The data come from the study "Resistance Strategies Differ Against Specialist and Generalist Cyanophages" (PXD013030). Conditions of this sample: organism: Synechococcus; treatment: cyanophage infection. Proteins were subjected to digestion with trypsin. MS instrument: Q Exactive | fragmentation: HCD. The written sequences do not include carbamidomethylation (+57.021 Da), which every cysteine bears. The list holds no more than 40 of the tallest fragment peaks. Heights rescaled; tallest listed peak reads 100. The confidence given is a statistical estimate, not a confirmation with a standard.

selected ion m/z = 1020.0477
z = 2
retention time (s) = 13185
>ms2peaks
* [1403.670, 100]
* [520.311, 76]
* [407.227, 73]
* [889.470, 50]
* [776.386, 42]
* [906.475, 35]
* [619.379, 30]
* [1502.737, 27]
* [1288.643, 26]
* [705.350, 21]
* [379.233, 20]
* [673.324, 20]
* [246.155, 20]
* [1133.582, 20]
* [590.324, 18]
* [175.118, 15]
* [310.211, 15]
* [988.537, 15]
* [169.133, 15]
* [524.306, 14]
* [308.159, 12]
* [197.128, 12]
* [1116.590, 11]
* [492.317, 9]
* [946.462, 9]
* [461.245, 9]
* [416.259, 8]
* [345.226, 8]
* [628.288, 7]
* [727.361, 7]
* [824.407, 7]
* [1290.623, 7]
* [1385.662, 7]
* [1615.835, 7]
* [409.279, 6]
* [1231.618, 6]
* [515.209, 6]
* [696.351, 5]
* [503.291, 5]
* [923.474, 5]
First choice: QVPVLVDGDQVIADSSAVAR (90%)
Modifications: none; Chemical formula: C87H147N25O31; Monoisotopic mass: 2038.0695 Da; Backbone bonds with an ion: 17 of 19; Measured neutral mass: 2038.081 Da; Residues whose order the peaks leave open: Q1-V2, P3-V4
Assignments: y14+ at 1403.670, b5-NH3+ at 520.311, b4-NH3+ at 407.227, y9+ at 889.470, y8+ at 776.386, y18++ at 906.475, b6-NH3+ at 619.379, y15+ at 1502.737, y13+ at 1288.643, y7+ at 705.350, y2+ at 246.155, b11-NH3+ at 1133.582, y6+ at 590.324, y1+ at 175.118, int(PVL) at 310.211, y10+ at 988.537, int(VP-CO) at 169.133, int(PVLVD) at 524.306, b3-NH3+ at 308.159, int(VP) at 197.128, y11+ at 1116.590, y4+ at 416.259, y3+ at 345.226, y14-H2O+ at 1385.662, y16+ at 1615.835, int(VPVL) at 409.279, y12+ at 1231.618, y5+ at 503.291, b9+ at 923.474